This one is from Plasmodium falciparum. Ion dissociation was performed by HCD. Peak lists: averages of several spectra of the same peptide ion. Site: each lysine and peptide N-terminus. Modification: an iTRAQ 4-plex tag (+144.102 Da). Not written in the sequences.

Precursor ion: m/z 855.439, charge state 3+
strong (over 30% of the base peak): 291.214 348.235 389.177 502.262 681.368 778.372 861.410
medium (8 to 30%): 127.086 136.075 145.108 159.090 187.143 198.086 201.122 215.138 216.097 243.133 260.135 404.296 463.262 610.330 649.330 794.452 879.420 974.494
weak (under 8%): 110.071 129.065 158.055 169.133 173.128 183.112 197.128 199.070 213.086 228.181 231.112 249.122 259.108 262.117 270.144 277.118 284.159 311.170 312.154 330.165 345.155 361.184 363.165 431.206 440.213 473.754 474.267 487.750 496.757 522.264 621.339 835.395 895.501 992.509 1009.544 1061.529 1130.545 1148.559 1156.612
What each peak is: 291.214 y1 +K; 348.235 y2 +G; 463.262 y3 +D; 610.330 y4 +F; 681.368 y5 +A; 794.452 y6 +I; 895.501 y7 +T; 1009.544 y8 +N; 1156.612 y9 +F; 260.135 b1 +D; 389.177 b2 +E; 502.262 b3 +I; 649.330 b4 +F; 778.372 b5 +E; 879.420 b6 +T; 992.509 b7 +I; 496.757 y8-NH3^2+; 861.410 b6-H2O; 974.494 b7-H2O; 1061.529 b8-H2O; 1148.559 b9-H2O; 361.184 a2; 474.267 a3; 621.339 a4; 173.128 internal IS-CO; 183.112 internal IS-H2O; 187.143 internal TI-CO; 197.128 internal TI-H2O; 198.086 internal NT-H2O; 201.122 internal IS; 215.138 internal TI; 216.097 internal NT; 243.133 internal EI; 249.122 internal FE-CO; 259.108 internal FE-H2O; 262.117 internal FN; 277.118 internal FE; 312.154 internal SLE-H2O; 330.165 internal SLE; 345.155 internal FNT-H2O; 363.165 internal FNT; 145.108 whole tag
Call: DEIFETISSLEFNTIAFDGK, almost certain
Chemical formula: C111[13C]6H178N24[15N]2O38 | Theoretical neutral mass: 2563.2937 Da | Protein: Aminopeptidase P (APP, A0A144A2H0) | Protein positions: 223-242